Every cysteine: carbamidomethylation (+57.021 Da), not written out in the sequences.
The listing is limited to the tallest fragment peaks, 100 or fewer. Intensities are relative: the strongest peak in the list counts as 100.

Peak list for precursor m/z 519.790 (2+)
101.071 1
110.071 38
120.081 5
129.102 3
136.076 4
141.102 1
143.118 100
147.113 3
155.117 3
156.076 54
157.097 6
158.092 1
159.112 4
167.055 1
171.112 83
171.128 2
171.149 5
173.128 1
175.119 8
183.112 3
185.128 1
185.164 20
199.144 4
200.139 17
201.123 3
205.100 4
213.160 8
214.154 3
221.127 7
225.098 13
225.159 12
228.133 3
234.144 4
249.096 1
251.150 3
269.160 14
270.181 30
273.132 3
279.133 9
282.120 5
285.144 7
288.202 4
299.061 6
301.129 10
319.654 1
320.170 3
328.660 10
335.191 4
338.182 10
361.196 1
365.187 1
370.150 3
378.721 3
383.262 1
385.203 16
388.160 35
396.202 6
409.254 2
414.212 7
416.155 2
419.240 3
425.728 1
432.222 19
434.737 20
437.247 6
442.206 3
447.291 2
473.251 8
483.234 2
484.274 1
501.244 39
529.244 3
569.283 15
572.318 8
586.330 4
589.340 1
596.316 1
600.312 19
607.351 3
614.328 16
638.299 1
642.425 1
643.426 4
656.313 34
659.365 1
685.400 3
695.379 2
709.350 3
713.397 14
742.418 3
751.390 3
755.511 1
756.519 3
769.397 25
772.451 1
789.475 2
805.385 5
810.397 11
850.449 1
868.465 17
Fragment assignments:
156.076	y1 +H
269.160	y2 +I
432.222	y3 +Y
569.283	y4 +H
285.144	y4^2
656.313	y5 +S
328.660	y5^2
769.397	y6 +L
385.203	y6^2
868.465	y7 +V
434.737	y7^2
484.274	y8^2 +V
171.112	b2 +AV
270.181	b3 +V
383.262	b4 +L
607.351	b6 +SH
251.150	y2-H2O
414.212	y3-H2O
638.299	y5-H2O
319.654	y5-H2O^2
751.390	y6-H2O
850.449	y7-H2O
425.728	y7-H2O^2
589.340	b6-H2O
143.118	a2
171.149	VV-CO internal
173.128	LS-CO internal
183.112	LS-H2O internal
185.164	VL-CO internal
199.144	VV internal
201.123	LS internal
213.160	VL internal
225.098	SH internal
273.132	HY-CO internal
301.129	HY internal
320.170	LSH-H2O internal
338.182	LSH internal
370.150	SHY-H2O internal
388.160	SHY internal
437.247	VLSH internal
501.244	LSHY internal
110.071	Imm-H
136.076	Imm-Y
Top candidate: AVVLSHYIH
Probability: 0.99
Runners-up: none in contention
Mods: none | Formula: C49H75N13O12 | Theoretical neutral mass: 1037.5658 Da | Matched intensity: 73% | Bond coverage: 8 of 8 | Organism: Homo sapiens | Neutral mass: 1037.565 Da | Specificity: one end was not made by the enzyme

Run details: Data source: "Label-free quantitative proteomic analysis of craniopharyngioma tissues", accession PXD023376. Organism: Homo sapiens. The sample: material: tumor tissue; clinical group: adamantinomatous craniopharyngioma. The proteins were cleaved with trypsin. Acquired on Q Exactive Plus with HCD.